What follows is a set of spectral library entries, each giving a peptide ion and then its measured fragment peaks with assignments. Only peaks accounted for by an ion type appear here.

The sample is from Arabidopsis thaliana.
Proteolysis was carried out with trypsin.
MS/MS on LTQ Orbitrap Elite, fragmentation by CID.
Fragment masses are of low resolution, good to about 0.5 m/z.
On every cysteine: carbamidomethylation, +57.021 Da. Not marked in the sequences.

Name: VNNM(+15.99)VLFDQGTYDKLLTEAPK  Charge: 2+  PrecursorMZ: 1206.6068
444.34=339 [y(4)]
458.28=210 [b(4)-NH3]
475.32=162 [b(4)]
545.35=196 [y(5)]
771.43=192 [y(7)]
817.50=188 [b(7)-NH3]
899.70=562 [y(8)]
949.64=190 [b(8)]
1014.65=267 [y(9)]
1157.10=179 [y(20)²⁺]
1278.89=268 [y(11)]
1335.78=399 [y(12)]
1336.78=345 [y(12) iso1]
1446.70=831 [y(13)-NH3]
1463.90=674 [y(13)]
1578.78=934 [y(14)]
1579.83=631 [y(14) iso1]
1725.88=999 [y(15)]
1727.07=682 [y(15) iso1]
1839.01=224 [y(16)]
1938.01=221 [y(17)]
1969.15=174 [b(17)]
Estimated probability: 0.99

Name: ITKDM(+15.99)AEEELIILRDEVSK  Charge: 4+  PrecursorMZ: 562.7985
215.17=108 [b(2)]
462.22=107 [y(4)]
537.04=540 [y(9)²⁺]
593.57=234 [y(10)²⁺]
722.66=999 [y(12)²⁺]
822.58=184 [y(14)²⁺]
Estimated probability: 0.99